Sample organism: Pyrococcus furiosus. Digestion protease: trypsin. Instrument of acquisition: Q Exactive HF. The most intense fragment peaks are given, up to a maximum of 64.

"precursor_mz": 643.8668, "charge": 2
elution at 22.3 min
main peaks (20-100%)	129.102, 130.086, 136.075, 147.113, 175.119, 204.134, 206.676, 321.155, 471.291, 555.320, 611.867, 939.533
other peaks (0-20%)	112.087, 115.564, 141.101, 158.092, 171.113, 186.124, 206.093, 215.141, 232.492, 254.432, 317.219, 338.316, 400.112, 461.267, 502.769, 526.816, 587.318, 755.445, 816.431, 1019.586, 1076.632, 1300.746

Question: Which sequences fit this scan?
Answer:
1. IGLTM(+15.99)RQPGLGK - confident

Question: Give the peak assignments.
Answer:
112.087 → imm. R-NH3
129.102 → y1-H2O
130.086 → y1-NH3
147.113 → y1
171.113 → b2
186.124 → y2-H2O
204.134 → y2
317.219 → y3
471.291 → y5
555.320 → y11-CH4SO++
587.318 → y11++
611.867 → prec-CH4SO++
755.445 → y7
816.431 → b7
939.533 → y9-CH4SO

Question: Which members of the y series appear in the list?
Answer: y1, y2, y3, y5, y7 and y11.

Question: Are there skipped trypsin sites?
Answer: Missed after R6; count 1.

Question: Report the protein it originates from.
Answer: DNA-directed RNA polymerase subunit Rpo7 (rpo7, Q8U439), residues 161 to 172.

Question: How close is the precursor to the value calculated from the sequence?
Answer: Compared with the calculated m/z (643.8661), the error amounts to +1.1 ppm.